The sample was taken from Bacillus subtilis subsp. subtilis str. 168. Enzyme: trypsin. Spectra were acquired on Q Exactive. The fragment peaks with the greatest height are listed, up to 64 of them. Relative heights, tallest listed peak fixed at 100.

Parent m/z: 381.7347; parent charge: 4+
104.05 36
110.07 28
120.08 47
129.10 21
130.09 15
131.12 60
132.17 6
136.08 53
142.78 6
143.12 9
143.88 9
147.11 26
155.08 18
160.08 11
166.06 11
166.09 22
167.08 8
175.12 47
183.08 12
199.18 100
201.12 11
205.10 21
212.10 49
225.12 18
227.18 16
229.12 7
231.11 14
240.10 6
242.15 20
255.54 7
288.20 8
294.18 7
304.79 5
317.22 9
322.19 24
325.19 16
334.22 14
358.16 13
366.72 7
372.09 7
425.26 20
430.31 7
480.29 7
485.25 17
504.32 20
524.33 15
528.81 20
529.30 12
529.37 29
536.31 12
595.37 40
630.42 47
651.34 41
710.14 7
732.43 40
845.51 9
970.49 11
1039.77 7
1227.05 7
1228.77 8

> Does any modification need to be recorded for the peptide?
Nope.

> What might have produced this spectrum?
{"LILQPNIHAVHIR": "almost certain, 99%"}

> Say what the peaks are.
175.12,y1+ +R
288.20,y2+ +I
425.26,y3+ +H
524.33,y4+ +V
595.37,y5+ +A
732.43,y6+ +H
366.72,y6++
845.51,y7+ +I
528.81,y9++ +PN
227.18,b2+ +LI
199.18,a2+
322.19,internal IHA
325.19,internal PNI
110.07,imm. H